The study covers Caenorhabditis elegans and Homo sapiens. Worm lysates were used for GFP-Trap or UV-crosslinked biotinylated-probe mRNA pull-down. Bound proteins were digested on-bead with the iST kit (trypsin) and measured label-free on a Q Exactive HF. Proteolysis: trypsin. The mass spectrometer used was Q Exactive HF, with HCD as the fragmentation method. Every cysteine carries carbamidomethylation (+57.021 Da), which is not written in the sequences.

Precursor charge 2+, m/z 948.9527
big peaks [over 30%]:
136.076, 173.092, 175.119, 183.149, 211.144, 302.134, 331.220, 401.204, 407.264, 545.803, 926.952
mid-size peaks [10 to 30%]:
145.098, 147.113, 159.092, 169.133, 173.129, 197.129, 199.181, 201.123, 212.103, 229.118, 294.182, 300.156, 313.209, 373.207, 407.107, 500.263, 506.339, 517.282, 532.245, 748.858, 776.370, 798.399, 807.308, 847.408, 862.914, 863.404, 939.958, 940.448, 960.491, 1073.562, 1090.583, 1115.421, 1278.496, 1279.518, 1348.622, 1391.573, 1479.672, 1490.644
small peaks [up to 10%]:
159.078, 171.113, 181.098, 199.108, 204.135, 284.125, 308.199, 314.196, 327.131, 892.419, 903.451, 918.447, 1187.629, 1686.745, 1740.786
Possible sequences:
1) TAEVMCDILAFEADRR (0.99)
PTMs: only the fixed ones
Formula: C79H129N23O27S2
Calculated mass: 1895.8870 Da
Intensity explained: 62%
Cleavages seen: 8 of 15
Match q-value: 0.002
From protein: V-type proton ATPase subunit (vha-16, Q95YD5)
Protein positions: 201-216
Species: Caenorhabditis elegans
Measured neutral mass: 1895.891 Da
Annotation: 145.098 = a2 | 173.092 = b2 | 175.119 = y1 | 201.123 = int EV-CO | 229.118 = int EV | 284.125 = b3-H2O | 300.156 = int AEV | 302.134 = b3 | 313.209 = y2-H2O | 314.196 = y2-NH3 | 331.220 = y2 | 373.207 = a4 | 401.204 = b4 | 407.107 = int MCD | 500.263 = y4-NH3 | 517.282 = y4 | 532.245 = b5 | 545.803 = y9^2 | 748.858 = y12^2 | 776.370 = y6-NH3 | 798.399 = y13^2 | 807.308 = b7 | 847.408 = y7-NH3 | 862.914 = y14^2 | 939.958 = precursor-H2O^2 | 940.448 = precursor-NH3^2 | 960.491 = y8-NH3 | 1073.562 = y9-NH3 | 1090.583 = y9 | 1187.629 = y10-H2O | 1348.622 = y11-NH3 | 1479.672 = y12-NH3